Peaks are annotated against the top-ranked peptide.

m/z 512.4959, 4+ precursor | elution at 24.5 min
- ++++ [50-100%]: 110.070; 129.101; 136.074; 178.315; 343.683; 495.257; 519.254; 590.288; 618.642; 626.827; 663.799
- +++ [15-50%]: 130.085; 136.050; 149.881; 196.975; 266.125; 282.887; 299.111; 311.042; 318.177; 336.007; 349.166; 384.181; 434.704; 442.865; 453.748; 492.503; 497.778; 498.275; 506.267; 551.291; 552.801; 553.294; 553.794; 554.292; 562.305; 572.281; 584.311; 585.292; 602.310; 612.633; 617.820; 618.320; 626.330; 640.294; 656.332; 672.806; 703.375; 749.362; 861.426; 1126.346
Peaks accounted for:
110.070,imm(H)
129.101,y1-H2O
130.085,y1-NH3
136.074,imm(Y)
318.177,y3
343.683,y7-NH3^2
384.181,b4-H2O
434.704,b8-H2O^2
519.254,y5
572.281,y6-H2O
584.311,b6-H2O
585.292,b6-NH3
590.288,y6
602.310,b6
640.294,y18^3
663.799,b12-H2O^2
672.806,b12^2
703.375,y7
749.362,b7
861.426,y9
First choice: KGDTVTM[+15.9949]HYHGTLASNGNK 90%
Mods: oxidation on M7; Formula: C85H135N27O30S; Precursor error: -2.1 ppm; Backbone bonds with an ion: 8 of 18; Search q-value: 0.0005

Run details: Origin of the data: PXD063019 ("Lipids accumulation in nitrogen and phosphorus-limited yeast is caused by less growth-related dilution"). Species in the dataset: Yarrowia lipolytica and Rhodotorula toruloides. Sample conditions: strain: IFO0880; material: cells; method: label-free data-dependent acquisition, Orbitrap Fusion Lumos. The digesting enzyme was trypsin. How were the ions fragmented? By HCD.